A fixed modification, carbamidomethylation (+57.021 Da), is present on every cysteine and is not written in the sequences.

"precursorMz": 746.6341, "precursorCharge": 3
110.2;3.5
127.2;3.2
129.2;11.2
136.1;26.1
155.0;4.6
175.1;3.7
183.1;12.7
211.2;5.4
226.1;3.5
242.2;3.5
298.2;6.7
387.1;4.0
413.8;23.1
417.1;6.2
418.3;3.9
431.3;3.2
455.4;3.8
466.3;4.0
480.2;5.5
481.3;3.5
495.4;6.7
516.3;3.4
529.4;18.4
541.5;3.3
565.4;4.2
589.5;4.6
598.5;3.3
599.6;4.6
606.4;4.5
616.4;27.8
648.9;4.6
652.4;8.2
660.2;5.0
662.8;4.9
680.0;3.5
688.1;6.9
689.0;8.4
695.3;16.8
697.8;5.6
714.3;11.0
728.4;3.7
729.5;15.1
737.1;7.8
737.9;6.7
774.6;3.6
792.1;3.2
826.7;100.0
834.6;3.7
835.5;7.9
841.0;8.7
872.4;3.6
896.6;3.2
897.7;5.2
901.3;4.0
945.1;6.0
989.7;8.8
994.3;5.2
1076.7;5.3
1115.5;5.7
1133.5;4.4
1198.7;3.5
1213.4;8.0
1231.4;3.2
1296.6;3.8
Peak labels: imm(Y) = 136.1, y1 = 175.1, b2-H3PO4 = 226.1, y8++ or b6-H2O++ = 413.8, b4-H3PO4 = 480.2, y5 = 529.4, y6-H2O = 598.5, y6 = 616.4, y14-H2O++ = 689.0, precursor-H3PO4+++ = 714.3, y7 = 729.5, y8 = 826.7, b7 = 901.3, y9 = 989.7, y10 = 1076.7, b11-H2O = 1231.4
First choice: S[Phospho]RSS[Phospho]S[Phospho]VGSSSSYPISPAVSR
How sure: doubtful
Other contenders: S[Phospho]RSS[Phospho]SVGS[Phospho]SSSYPISPAVSR, doubtful; S[Phospho]RSS[Phospho]SVGSS[Phospho]SSYPISPAVSR, doubtful; S[Phospho]RSS[Phospho]SVGSSS[Phospho]SYPISPAVSR, doubtful
The fragments leave the site open.
Precursor neutral mass: 2236.880 Da

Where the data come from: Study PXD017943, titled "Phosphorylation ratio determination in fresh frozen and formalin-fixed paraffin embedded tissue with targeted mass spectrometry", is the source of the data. This one is from Homo sapiens. Experimental condition: material: fresh frozen brain tissue; clinical group: glioblastoma multiforme. Which instrument? Orbitrap Fusion Lumos. Fragment masses are of low resolution, good to about 0.5 m/z.